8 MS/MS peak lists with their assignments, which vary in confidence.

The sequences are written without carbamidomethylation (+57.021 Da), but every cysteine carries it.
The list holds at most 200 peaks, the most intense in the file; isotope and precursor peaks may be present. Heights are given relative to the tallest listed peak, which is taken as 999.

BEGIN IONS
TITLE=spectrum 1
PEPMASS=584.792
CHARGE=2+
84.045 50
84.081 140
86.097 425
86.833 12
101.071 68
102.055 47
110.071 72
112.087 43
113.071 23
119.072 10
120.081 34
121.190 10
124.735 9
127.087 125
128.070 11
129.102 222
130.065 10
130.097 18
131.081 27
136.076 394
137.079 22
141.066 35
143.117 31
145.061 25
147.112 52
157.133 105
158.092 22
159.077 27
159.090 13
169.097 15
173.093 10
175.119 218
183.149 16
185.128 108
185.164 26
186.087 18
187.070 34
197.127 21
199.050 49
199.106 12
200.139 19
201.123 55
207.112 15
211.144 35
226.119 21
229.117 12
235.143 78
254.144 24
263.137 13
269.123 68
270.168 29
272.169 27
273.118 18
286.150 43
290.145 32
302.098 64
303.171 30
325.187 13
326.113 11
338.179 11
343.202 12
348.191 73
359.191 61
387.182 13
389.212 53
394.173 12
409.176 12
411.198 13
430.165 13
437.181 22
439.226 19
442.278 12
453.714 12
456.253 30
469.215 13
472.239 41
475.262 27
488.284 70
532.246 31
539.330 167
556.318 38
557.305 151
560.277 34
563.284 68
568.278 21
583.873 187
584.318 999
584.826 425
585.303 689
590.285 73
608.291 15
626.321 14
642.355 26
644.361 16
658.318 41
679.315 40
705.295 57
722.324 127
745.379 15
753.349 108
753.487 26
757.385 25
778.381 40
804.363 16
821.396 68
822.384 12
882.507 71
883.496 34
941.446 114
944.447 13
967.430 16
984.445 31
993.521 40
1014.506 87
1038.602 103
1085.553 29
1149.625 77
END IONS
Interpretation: LAYVNK(carb)M(ox)DR
Match probability: 90%
PTMs: carbamylation on K6 and oxidation on M7 | Theoretical neutral mass: 1167.5706 Da | Protein match: Elongation factor G 2 (fusB, Q9I244) | Protein positions: 139-147 | Precursor neutral mass: 1167.569 Da | Order not shown by the fragments: L1-A2, N5-K6
Assigned peaks: 175.119 y_1, 290.145 y_2, 437.181 y_3, 722.324 y_5, 821.396 y_6, 411.198 y_6++, 984.445 y_7, 185.128 b_2, 348.191 b_3, 158.092 y_1-NH3, 273.118 y_2-NH3, 705.295 y_5-NH3, 804.363 y_6-NH3, 967.430 y_7-NH3, 157.133 a_2, 86.097 imm. L/I, 112.087 imm. R-NH3, 136.076 imm. Y, 137.079 imm. Y isotope

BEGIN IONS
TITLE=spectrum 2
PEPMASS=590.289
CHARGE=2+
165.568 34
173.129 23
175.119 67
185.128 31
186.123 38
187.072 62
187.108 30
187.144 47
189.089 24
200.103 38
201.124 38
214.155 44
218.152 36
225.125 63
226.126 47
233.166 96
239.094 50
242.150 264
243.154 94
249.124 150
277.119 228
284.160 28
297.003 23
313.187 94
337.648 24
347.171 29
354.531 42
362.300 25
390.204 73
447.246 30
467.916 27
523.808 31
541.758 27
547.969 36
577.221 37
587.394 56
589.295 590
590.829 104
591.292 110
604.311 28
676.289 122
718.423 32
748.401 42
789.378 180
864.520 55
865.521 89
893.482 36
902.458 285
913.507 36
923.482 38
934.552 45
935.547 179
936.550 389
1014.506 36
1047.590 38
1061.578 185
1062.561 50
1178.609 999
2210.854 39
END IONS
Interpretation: FEILVDDGDR as its M+1 isotope
Match probability: 99%
PTMs: none | Theoretical neutral mass: 1177.5615 Da | Precursor neutral mass: 1178.563 Da (M+1 peak) | Order not shown by the fragments: F1-E2, G8-D9
Assigned peaks: 175.119 y_1, 347.171 y_3, 577.221 y_5, 676.289 y_6, 789.378 y_7, 902.458 y_8, 277.119 b_2, 390.204 b_3, 249.124 a_2

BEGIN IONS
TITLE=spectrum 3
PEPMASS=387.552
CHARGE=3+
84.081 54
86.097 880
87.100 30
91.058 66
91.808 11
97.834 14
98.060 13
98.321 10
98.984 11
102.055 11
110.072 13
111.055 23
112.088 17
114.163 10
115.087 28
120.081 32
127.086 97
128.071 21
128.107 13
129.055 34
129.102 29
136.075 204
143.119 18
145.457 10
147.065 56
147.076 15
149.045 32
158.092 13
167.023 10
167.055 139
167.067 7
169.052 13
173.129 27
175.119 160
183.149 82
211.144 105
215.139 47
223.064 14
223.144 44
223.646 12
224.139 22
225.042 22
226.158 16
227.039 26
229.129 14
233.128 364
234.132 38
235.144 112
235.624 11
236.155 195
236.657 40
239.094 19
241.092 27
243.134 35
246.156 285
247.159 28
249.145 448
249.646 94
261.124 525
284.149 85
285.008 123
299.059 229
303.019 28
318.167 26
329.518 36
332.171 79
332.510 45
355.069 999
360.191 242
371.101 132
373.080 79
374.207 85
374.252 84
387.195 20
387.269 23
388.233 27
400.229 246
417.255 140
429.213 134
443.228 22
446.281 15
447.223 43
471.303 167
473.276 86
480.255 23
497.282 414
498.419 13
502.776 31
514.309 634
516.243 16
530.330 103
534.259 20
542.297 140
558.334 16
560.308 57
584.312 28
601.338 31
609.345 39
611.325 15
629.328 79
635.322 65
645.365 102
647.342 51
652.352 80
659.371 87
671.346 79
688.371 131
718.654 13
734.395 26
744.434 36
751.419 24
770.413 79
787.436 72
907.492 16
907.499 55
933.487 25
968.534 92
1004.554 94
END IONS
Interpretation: IPYVSSPK(carb)AR
Match probability: 90%
PTMs: carbamylation on K8 | Theoretical neutral mass: 1159.6350 Da | Protein match: Glutamine synthetase (glnA, Q9HU65) | Protein positions: 346-355 | Precursor neutral mass: 1159.634 Da | Order not shown by the fragments: I1-P2
Assigned peaks: 175.119 y_1, 246.156 y_2, 417.255 y_3, 514.309 y_4, 601.338 y_5, 688.371 y_6, 787.436 y_7, 211.144 b_2, 374.207 b_3, 473.276 b_4, 560.308 b_5, 647.342 b_6, 158.092 y_1-NH3, 229.129 y_2-NH3, 400.229 y_3-NH3, 497.282 y_4-NH3, 249.145 y_4-NH3++, 584.312 y_5-NH3, 671.346 y_6-NH3, 770.413 y_7-NH3, 933.487 y_8-NH3, 542.297 b_5-H2O, 629.328 b_6-H2O, 183.149 a_2, 233.128 internal PY-CO, 261.124 internal PY, 360.191 internal PYV, 447.223 internal PYVS, 534.259 internal PYVSS, 86.097 imm. L/I, 112.088 imm. R-NH3, 136.075 imm. Y, 87.100 imm. L/I isotope, 234.132 internal PY-CO isotope, 247.159 y_2 isotope, 249.646 y_4-NH3++ isotope

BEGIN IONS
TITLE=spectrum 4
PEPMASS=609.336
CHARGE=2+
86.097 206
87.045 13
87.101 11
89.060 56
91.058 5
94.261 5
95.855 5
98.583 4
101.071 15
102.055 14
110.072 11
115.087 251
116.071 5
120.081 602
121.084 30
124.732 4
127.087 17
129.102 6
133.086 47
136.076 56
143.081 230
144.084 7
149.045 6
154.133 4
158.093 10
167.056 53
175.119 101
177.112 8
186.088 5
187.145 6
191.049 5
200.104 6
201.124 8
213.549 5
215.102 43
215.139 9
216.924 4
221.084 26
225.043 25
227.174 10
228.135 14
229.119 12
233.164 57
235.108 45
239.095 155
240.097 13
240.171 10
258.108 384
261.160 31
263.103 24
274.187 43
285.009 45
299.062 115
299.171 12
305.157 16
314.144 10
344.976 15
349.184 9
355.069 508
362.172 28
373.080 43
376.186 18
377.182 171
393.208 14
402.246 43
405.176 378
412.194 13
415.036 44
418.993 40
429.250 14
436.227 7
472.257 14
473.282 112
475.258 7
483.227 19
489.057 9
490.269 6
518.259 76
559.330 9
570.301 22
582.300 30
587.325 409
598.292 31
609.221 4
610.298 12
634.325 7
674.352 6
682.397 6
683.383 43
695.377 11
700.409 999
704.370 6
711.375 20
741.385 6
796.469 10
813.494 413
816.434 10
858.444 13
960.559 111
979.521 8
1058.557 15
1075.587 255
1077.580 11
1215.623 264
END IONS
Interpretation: (carb)-VDFILNAQVR
Match probability: 85%
PTMs: carbamylation on the N-terminus | Theoretical neutral mass: 1216.6564 Da | Protein match: Large ribosomal subunit protein bL25 (rplY, Q9HVC4) | Protein positions: 2-11 | Precursor neutral mass: 1216.657 Da | Order not shown by the fragments: none
Assigned peaks: 175.119 y_1, 274.187 y_2, 402.246 y_3, 473.282 y_4, 587.325 y_5, 700.409 y_6, 813.494 y_7, 960.559 y_8, 1075.587 y_9, 143.081 b_1, 258.108 b_2, 405.176 b_3, 518.259 b_4, 158.093 y_1-NH3, 570.301 y_5-NH3, 683.383 y_6-NH3, 796.469 y_7-NH3, 1058.557 y_9-NH3, 115.087 a_1, 377.182 a_3, 490.269 a_4, 186.088 internal NA, 200.104 internal AQ, 227.174 internal IL, 228.135 internal LN, 233.164 internal FI-CO, 235.108 internal DF-CO, 261.160 internal FI, 263.103 internal DF, 299.171 internal LNA, 314.144 internal NAQ, 376.186 internal DFI, 86.097 imm. L/I, 101.071 imm. Q, 120.081 imm. F, 87.101 imm. L/I isotope, 121.084 imm. F isotope, 144.084 b_1 isotope

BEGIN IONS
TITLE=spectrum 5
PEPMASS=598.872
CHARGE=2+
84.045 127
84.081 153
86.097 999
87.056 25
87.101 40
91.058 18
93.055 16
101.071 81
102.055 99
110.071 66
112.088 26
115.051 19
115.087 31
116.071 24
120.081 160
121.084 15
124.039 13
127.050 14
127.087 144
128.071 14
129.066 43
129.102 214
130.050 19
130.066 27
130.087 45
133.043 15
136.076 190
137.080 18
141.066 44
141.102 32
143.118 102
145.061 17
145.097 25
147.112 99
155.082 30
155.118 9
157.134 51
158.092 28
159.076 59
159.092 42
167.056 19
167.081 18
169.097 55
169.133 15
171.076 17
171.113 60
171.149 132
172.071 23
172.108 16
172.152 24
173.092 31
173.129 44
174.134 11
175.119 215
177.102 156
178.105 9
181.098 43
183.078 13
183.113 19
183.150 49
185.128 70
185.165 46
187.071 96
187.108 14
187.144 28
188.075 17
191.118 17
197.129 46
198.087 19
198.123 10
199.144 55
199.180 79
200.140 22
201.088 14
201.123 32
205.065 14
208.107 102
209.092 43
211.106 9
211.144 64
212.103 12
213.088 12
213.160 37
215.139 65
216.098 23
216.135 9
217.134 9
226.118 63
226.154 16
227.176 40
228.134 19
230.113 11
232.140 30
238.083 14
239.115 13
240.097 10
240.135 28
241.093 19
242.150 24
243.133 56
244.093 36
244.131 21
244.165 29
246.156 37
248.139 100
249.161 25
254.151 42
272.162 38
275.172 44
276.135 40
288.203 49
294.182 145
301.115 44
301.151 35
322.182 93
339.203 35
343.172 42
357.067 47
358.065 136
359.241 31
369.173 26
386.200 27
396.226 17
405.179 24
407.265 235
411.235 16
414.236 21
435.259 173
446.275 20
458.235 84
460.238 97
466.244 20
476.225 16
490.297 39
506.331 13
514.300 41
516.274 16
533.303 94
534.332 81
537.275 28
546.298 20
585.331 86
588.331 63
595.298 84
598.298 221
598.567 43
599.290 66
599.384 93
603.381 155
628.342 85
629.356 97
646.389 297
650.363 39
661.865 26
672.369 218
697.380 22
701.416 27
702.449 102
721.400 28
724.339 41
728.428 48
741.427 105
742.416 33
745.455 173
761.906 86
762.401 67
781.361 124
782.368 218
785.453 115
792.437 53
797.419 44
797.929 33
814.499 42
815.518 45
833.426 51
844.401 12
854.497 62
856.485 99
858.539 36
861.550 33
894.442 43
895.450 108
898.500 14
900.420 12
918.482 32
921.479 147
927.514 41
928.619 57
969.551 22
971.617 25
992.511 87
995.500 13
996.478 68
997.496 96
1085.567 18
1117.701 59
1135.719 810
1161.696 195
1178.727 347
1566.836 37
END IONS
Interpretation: QPLLVLSK(carb)QK
Match probability: 90%
PTMs: carbamylation on K8 | Theoretical neutral mass: 1195.7289 Da | Protein match: NADH-quinone oxidoreductase subunit G (nuoG, Q9I0J6) | Protein positions: 281-290 | Precursor neutral mass: 1195.729 Da | Order not shown by the fragments: Q1-P2
Assigned peaks: 147.112 y_1, 275.172 y_2, 446.275 y_3, 533.303 y_4, 646.389 y_5, 745.455 y_6, 858.539 y_7, 971.617 y_8, 226.118 b_2, 339.203 b_3, 129.102 y_1-H2O, 130.087 y_1-NH3, 516.274 y_4-NH3, 629.356 y_5-NH3, 728.428 y_6-NH3, 208.107 b_2-H2O, 209.092 b_2-NH3, 435.259 b_4-NH3, 534.332 b_5-NH3, 101.071 a_1, 198.123 a_2, 84.045 imm. Q-NH3, 84.081 imm. K-NH3, 86.097 imm. L/I, 87.101 imm. L/I isotope

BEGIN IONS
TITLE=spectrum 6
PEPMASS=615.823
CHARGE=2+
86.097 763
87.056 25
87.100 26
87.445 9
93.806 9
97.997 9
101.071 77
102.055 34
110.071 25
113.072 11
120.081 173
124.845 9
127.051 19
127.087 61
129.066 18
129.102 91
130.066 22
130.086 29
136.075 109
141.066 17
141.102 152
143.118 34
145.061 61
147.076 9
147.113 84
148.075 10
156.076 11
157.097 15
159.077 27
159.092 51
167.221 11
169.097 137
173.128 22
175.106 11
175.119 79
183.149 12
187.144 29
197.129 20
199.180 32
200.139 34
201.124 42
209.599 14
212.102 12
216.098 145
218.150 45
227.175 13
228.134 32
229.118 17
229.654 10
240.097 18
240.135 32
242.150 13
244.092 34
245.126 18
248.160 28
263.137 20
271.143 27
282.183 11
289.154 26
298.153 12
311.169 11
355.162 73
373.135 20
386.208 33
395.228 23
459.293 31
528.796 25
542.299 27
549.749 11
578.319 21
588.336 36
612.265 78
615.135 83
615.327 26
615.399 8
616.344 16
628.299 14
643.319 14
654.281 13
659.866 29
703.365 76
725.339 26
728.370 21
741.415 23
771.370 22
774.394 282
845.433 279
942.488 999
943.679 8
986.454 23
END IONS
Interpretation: (fo)-FLPAADEQIAK
Match probability: 80%
Precursor neutral mass: 1229.631 Da
Assigned peaks: 147.113 y_1, 218.150 y_2, 459.293 y_4, 588.336 y_5, 703.365 y_6, 774.394 y_7, 845.433 y_8, 942.488 y_9, 289.154 b_2, 386.208 b_3, 129.102 y_1-H2O, 130.086 y_1-NH3, 200.139 y_2-H2O, 201.124 y_2-NH3, 271.143 b_2-H2O, 148.075 a_1, 141.102 internal PA-CO, 169.097 internal PA, 240.135 internal PAA, 242.150 internal QI, 282.183 internal LPA, 355.162 internal PAAD, 373.135 internal DEQ, 612.265 internal PAADEQ, 86.097 imm. L/I, 101.071 imm. Q, 102.055 imm. E, 120.081 imm. F, 87.100 imm. L/I isotope

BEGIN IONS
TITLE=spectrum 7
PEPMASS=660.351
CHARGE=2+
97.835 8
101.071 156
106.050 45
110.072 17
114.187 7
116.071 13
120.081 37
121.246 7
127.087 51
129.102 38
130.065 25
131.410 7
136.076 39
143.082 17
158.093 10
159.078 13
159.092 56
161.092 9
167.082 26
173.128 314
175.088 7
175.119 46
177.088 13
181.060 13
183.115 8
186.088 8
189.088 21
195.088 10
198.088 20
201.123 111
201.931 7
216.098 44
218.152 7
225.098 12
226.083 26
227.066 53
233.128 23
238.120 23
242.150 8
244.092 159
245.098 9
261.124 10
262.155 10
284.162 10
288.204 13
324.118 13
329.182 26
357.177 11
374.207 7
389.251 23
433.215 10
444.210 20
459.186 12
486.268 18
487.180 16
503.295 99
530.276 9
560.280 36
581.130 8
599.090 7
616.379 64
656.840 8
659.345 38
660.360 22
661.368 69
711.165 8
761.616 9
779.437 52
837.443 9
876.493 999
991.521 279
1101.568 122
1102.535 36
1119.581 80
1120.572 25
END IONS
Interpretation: SLQDPYLNTLR
Match probability: 99%
PTMs: none | Theoretical neutral mass: 1318.6881 Da | Precursor neutral mass: 1318.687 Da | Order not shown by the fragments: S1-L2
Assigned peaks: 175.119 y_1, 288.204 y_2, 389.251 y_3, 503.295 y_4, 616.379 y_5, 779.437 y_6, 876.493 y_7, 991.521 y_8, 1119.581 y_9, 201.123 b_2, 329.182 b_3, 444.210 b_4, 158.093 y_1-NH3, 486.268 y_4-NH3, 1101.568 y_9-H2O, 183.115 b_2-H2O, 173.128 a_2, 198.088 internal NT-H2O, 216.098 internal NT, 233.128 internal PY-CO, 242.150 internal LQ, 244.092 internal QD, 261.124 internal PY, 357.177 internal LQD, 374.207 internal PYL, 101.071 imm. Q, 136.076 imm. Y, 245.098 internal QD isotope

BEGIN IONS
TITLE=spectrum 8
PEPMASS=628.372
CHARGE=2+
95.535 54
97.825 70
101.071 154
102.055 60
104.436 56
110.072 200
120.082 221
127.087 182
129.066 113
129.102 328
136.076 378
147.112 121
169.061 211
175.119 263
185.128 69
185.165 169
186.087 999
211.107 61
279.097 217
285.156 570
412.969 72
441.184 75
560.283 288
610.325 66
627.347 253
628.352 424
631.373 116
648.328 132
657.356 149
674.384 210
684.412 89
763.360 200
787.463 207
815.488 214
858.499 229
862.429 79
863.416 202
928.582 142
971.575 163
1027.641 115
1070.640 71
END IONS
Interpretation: GQVLAIGGLK(carb)EK
Match probability: 85%
PTMs: carbamylation on K10 | Theoretical neutral mass: 1254.7296 Da | Precursor neutral mass: 1254.729 Da | Order not shown by the fragments: G1-Q2, G7-E11
Assigned peaks: 147.112 y_1, 674.384 y_6, 787.463 y_7, 858.499 y_8, 971.575 y_9, 1070.640 y_10, 186.087 b_2, 285.156 b_3, 129.102 y_1-H2O, 657.356 y_6-NH3, 169.061 b_2-NH3, 185.128 internal LA, 101.071 imm. Q, 102.055 imm. E

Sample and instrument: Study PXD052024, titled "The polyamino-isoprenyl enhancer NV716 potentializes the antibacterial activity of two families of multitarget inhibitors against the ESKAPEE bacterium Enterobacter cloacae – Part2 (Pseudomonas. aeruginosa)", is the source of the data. Source organism: Pseudomonas aeruginosa BWHPSA046. Lysate (1 mg/mL) incubated with CyC32yne 200 µM or DMSO overnight; click reaction with desthiobiotin-PEG3-azide; acetone precipitation; streptavidin enrichment; in-gel trypsin digestion; nanoLC-MS/MS on Q Exactive Plus (HCD). Proteins were digested with trypsin. What were the spectra measured on? Q Exactive Plus. Fragment peaks have been charge-reduced to 1+ wherever their charge could be determined.